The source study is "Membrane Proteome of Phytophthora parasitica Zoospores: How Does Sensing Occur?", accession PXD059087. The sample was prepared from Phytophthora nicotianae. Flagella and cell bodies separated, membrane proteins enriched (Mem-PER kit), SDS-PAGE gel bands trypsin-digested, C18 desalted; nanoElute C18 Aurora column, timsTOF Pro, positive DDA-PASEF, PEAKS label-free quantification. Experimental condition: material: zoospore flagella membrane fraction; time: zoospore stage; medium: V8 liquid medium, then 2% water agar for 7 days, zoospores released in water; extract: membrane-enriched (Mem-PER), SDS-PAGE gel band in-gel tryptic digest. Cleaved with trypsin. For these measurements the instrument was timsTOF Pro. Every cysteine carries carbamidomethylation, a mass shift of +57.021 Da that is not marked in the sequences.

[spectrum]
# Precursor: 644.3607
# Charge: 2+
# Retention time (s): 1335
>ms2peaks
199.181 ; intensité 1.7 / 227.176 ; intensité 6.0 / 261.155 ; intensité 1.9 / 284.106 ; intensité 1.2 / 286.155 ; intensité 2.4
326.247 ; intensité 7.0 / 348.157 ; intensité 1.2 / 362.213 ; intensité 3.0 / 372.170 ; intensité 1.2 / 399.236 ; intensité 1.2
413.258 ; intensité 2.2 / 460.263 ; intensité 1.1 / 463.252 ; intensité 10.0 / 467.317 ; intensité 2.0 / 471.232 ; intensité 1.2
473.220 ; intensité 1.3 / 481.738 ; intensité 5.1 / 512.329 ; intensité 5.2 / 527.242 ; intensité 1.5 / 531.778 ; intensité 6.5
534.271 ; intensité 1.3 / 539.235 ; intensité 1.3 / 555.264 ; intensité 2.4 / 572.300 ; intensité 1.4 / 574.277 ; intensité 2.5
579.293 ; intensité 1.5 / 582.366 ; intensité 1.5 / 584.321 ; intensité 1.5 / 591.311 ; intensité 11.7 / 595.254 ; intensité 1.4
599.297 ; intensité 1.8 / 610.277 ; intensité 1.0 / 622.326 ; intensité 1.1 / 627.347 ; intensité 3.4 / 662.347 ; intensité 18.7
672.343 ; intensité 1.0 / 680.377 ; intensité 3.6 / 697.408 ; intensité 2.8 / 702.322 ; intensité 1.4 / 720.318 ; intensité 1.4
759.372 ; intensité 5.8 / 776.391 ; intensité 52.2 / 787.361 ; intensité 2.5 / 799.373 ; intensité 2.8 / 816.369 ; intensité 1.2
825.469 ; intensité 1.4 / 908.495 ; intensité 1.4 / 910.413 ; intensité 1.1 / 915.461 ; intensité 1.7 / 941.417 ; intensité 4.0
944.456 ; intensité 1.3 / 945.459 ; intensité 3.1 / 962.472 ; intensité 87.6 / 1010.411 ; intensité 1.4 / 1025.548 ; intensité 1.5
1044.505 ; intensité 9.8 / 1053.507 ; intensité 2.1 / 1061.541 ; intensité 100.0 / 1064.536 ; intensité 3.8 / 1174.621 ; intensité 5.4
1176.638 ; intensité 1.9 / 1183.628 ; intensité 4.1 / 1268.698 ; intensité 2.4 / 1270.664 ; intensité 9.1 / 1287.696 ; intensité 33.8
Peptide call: LIVWNAQTTNK
Conf.: confident
Modifications: none
Mass error: +6.6 ppm
Explained intensity: 75%
Cleavages seen: 8 of 10
Precursor neutral mass: 1286.707 Da
Order taken from the database: N10-K11
Explained peaks:
199.181	a2
227.176	b2
261.155	y2
286.155	internal VW
326.247	b3
372.170	internal WNA
463.252	y4
473.220	y8-NH3++
481.738	y8++
512.329	b4
574.277	y5-NH3
579.293	y10-NH3++
591.311	y5
662.347	y6
680.377	b6-NH3
697.408	b6
759.372	y7-NH3
776.391	y7
825.469	b7
908.495	b8-H2O
944.456	y8-H2O
945.459	y8-NH3
962.472	y8
1044.505	y9-NH3
1061.541	y9
1174.621	y10